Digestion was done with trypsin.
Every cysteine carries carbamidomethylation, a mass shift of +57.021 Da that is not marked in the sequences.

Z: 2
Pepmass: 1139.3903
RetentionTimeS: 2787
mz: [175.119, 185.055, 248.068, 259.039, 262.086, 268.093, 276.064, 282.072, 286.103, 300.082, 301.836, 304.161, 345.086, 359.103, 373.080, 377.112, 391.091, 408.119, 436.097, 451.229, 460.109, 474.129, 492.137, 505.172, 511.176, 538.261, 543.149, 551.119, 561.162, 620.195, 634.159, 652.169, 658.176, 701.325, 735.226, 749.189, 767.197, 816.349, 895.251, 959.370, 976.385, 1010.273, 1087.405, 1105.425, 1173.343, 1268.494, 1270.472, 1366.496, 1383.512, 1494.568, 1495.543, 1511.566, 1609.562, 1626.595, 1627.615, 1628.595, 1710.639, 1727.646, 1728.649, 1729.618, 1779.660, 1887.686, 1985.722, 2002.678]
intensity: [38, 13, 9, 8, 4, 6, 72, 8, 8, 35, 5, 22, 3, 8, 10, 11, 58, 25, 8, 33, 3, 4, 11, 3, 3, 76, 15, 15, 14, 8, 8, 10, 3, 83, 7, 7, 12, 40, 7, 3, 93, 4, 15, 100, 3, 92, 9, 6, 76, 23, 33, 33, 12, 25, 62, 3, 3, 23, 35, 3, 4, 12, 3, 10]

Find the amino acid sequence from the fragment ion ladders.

From precursor m/z 1139.3903 and charge 2+, the neutral mass comes to 2276.766 Da.

y ions: C-terminus first, starting mass water plus a proton (19.018):
y1 175.119: +156.101 = R
y2 304.161: +129.042 = E
y3 451.229: +147.068 = F
y4 538.261: +87.032 = S
y5 701.325: +163.064 = Y
y6 816.349: +115.024 = D
y7 976.385: +160.036 = C(+57.02)
y8 1105.425: +129.040 = E
y9 1268.494: +163.069 = Y
y10 1383.512: +115.018 = D
y11 1511.566: +128.054 = Q
y12 1626.595: +115.029 = D
y13 1727.646: +101.051 = T
y14 1887.686: +160.040 = C(+57.02)
From the final y ion to the full peptide (MH+): 390.09 = an open gap

Starting from a proton (1.007), the b series reads from the N-terminus:
b2 276.064: +275.057 = a mass that would fit C(+57.02) + D
b3 391.091: +115.027 = D
b4 551.119: +160.028 = C(+57.02)
b5 652.169: +101.050 = T
b6 767.197: +115.028 = D
b7 895.251: +128.054 = Q
b8 1010.273: +115.022 = D
b9 1173.343: +163.070 = Y

These steps get as far as <gap 275.057>DCTDQDYECDYSFER, leaving the gaps open.

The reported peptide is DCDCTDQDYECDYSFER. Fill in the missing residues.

- DC[Carbamidomethyl]: calculated 275.058, observed 275.057
Peptide mass: 2276.757 Da (calculated).

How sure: 99%
Assigned peaks:
mz,ion
175.119,y1 +R
304.161,y2 +E
451.229,y3 +F
538.261,y4 +S
701.325,y5 +Y
816.349,y6 +D
976.385,y7 +C
1105.425,y8 +E
1268.494,y9 +Y
1383.512,y10 +D
1511.566,y11 +Q
1626.595,y12 +D
1727.646,y13 +T
1887.686,y14 +C
276.064,b2 +DC
391.091,b3 +D
551.119,b4 +C
652.169,b5 +T
767.197,b6 +D
895.251,b7 +Q
1010.273,b8 +D
1173.343,b9 +Y
1087.405,y8-H2O
1366.496,y10-NH3
1609.562,y12-NH3
373.080,b3-H2O
634.159,b5-H2O
749.189,b6-H2O
248.068,a2
262.086,int CT
359.103,int DCT-H2O
377.112,int DCT
436.097,int CDC
492.137,int DCTD
505.172,int CTDQ
1728.649,y13 isotope